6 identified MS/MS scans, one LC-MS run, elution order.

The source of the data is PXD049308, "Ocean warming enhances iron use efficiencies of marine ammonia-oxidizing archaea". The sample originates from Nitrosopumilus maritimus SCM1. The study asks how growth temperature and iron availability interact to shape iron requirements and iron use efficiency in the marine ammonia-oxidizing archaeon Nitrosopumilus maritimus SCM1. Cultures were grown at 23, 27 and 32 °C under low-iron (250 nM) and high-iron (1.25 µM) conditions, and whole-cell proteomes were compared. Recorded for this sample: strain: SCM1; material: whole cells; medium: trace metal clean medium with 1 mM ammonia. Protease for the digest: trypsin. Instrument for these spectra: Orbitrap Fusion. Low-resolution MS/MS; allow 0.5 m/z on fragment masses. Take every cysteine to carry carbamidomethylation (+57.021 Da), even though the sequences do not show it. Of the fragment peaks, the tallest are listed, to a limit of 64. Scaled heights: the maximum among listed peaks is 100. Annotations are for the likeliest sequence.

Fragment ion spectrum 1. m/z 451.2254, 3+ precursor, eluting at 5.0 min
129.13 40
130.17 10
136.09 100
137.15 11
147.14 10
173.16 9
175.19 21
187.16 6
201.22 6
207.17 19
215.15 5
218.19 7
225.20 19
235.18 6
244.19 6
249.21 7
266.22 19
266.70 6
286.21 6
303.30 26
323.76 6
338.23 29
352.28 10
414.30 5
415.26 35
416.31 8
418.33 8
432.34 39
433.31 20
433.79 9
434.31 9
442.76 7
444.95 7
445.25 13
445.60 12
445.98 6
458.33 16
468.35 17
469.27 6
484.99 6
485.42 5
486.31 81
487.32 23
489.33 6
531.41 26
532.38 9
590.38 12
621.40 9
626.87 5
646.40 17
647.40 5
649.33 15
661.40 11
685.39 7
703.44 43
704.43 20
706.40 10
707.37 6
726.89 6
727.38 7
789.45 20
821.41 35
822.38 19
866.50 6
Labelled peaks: a1+ at 129.13 | immonium Y at 136.09 | y1+ at 175.19 | y4++ at 266.22 | y2+ at 303.30 | y5++ at 323.76 | y6++ at 352.28 | y3-H2O+ at 414.30 | b3+ at 415.26 | b3+ 13C at 416.31 | y3+ at 432.34 | y7++ at 433.79 | prec-H2O+++ at 445.25 | a4+ at 458.33 | b4-H2O+ at 468.35 | b4+ at 486.31 | b4+ 13C at 487.32 | y4+ at 531.41 | y4+ 13C at 532.38 | y5+ at 646.40 | y5+ 13C at 647.40 | b5+ at 649.33 | y6-H2O+ at 685.39 | y6+ at 703.44 | y6+ 13C at 704.43 | b6+ at 706.40 | b7+ at 821.41 | b7+ 13C at 822.38 | y7+ at 866.50
Match: REEAYGDVEKR - confident, 99%
Chemical formula: C56H90N18O21

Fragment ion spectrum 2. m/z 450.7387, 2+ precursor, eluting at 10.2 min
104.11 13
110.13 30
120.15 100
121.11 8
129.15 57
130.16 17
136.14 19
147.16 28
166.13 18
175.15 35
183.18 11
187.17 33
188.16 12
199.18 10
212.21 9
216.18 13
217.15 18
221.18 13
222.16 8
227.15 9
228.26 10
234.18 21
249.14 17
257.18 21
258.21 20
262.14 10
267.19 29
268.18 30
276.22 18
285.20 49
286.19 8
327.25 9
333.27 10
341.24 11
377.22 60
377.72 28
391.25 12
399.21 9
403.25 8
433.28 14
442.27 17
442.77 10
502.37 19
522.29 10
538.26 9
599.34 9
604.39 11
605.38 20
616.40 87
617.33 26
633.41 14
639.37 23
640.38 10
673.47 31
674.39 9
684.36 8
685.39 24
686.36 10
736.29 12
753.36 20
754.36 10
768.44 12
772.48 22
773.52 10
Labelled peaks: immonium H at 110.13 | y1+ at 175.15 | a2+ at 257.18 | b2-H2O+ at 267.19 | b2+ at 285.20 | y6++ at 377.22 | b3+ at 399.21 | y3+ at 403.25 | y4+ at 502.37 | y5-NH3+ at 599.34 | y5+ at 616.40 | y5+ 13C at 617.33 | y6+ at 753.36 | y6+ 13C at 754.36
Match: FHNVLDR - confident, 99%
Chemical formula: C40H61N13O11

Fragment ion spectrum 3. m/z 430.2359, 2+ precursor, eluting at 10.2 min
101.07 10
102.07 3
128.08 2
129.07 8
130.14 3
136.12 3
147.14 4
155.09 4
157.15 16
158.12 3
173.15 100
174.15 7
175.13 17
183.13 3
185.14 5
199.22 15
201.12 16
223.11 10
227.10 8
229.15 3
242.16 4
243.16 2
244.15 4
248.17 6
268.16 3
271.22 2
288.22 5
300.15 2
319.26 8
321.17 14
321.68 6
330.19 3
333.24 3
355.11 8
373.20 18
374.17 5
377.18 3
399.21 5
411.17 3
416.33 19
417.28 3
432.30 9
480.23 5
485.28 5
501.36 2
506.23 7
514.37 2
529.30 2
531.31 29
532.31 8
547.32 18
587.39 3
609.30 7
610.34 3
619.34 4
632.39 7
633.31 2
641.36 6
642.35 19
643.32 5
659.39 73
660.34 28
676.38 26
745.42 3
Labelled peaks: y1-H2O+ at 157.15 | a2+ at 173.15 | y1+ at 175.13 | b2-H2O+ at 183.13 | b2+ at 201.12 | y2-NH3+ at 271.22 | y2+ at 288.22 | y5-H2O++ at 321.17 | y3-NH3+ at 399.21 | y3+ at 416.33 | y3+ 13C at 417.28 | y4+ at 531.31 | y4+ 13C at 532.31 | y5-H2O+ at 641.36 | y5-NH3+ at 642.35 | y5-NH3+ 13C at 643.32 | y5+ at 659.39 | y5+ 13C at 660.34
Match: SLQDQLR - confident, 99%
Chemical formula: C35H62N12O13

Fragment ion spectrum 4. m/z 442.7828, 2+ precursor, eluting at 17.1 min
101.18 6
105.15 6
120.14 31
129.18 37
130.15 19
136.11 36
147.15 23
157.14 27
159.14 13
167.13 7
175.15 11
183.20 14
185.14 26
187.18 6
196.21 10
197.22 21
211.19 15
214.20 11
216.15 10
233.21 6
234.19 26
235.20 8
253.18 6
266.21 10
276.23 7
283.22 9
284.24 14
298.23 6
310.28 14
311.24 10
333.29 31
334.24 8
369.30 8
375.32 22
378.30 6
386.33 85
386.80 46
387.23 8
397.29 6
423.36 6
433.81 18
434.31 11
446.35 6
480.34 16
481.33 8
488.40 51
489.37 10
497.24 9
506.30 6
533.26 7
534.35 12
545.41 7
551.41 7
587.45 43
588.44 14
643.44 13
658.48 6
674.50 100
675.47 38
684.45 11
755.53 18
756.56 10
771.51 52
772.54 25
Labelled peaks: y1-H2O+ at 157.14 | y1+ at 175.15 | a2+ at 183.20 | b2+ at 211.19 | y2+ at 276.23 | b3+ at 298.23 | a4+ at 369.30 | y3+ at 375.32 | y7++ at 386.33 | b4+ at 397.29 | prec-H2O++ at 433.81 | y4+ at 488.40 | y4+ 13C at 489.37 | y5+ at 587.45 | y5+ 13C at 588.44 | y6+ at 674.50 | y6+ 13C at 675.47 | y7+ at 771.51 | y7+ 13C at 772.54
Match: IPSVIVTR - confident, 99%
Chemical formula: C40H73N11O11

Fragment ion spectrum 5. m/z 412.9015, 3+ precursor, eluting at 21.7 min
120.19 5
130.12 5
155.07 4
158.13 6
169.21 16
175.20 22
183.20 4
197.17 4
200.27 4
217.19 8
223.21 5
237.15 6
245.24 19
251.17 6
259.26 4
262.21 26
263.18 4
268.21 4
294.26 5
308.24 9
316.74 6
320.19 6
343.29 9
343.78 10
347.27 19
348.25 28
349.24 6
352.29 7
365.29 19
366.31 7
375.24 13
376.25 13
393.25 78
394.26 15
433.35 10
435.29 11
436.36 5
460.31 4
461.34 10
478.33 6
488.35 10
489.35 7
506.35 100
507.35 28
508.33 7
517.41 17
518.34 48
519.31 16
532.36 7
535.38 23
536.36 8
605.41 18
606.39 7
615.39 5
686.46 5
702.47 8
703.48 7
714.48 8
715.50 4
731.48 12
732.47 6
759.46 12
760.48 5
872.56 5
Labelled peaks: y1-NH3+ at 158.13 | y1+ at 175.20 | b3++ at 183.20 | y3++ at 197.17 | a2+ at 200.27 | y2+ at 262.21 | b5++ at 268.21 | b6++ at 316.74 | b3-H2O+ at 347.27 | b3-NH3+ at 348.25 | b3+ at 365.29 | y3-H2O+ at 375.24 | y3-NH3+ at 376.25 | y3+ at 393.25 | y3+ 13C at 394.26 | b4-H2O+ at 460.31 | b4-NH3+ at 461.34 | b4+ at 478.33 | b9++ or y4-H2O+ at 488.35 | y4+ at 506.35 | y4+ 13C at 507.35 | b5+ at 535.38 | b5+ 13C at 536.36 | y5+ at 605.41 | y5+ 13C at 606.39 | b6-NH3+ at 615.39 | y6+ at 702.47 | b7-NH3+ at 714.48 | b7-NH3+ 13C at 715.50 | b7+ at 731.48 | b7+ 13C at 732.47 | y7+ at 759.46 | y7+ 13C at 760.48 | y8+ at 872.56
Match: QVHIGPVLMSR - confident, 99%
Chemical formula: C54H93N17O14S

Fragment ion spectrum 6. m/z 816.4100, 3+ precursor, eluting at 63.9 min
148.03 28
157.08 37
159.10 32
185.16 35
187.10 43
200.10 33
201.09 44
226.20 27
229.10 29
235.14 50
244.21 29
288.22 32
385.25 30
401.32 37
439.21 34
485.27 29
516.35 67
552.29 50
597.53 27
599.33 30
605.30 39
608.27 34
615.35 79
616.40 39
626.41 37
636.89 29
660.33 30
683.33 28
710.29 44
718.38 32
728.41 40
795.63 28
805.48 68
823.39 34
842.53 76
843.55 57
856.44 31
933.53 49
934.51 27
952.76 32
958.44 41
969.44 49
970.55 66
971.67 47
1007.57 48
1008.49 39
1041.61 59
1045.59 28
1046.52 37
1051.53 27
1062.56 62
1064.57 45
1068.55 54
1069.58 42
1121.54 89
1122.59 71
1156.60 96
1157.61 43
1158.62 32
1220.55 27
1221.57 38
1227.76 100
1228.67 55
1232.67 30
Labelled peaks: a2+ at 235.14 | b8++ or a4+ at 485.27 | b10-H2O++ at 599.33 | y6+ at 605.30 | b5+ at 626.41 | b11++ at 636.89 | y7+ at 718.38 | y8+ at 805.48 | b7+ at 856.44 | y9+ at 933.53 | y9+ 13C at 934.51 | b8+ at 969.44 | y10-NH3+ at 1045.59 | b9-NH3+ at 1051.53 | y10+ at 1062.56 | b9+ at 1068.55 | b9+ 13C at 1069.58 | y12+ at 1232.67
Match: DFIHIDDLVM[Oxidation]GIEQSISNISGK - confident, 99%
Chemical formula: C106H171N27O37S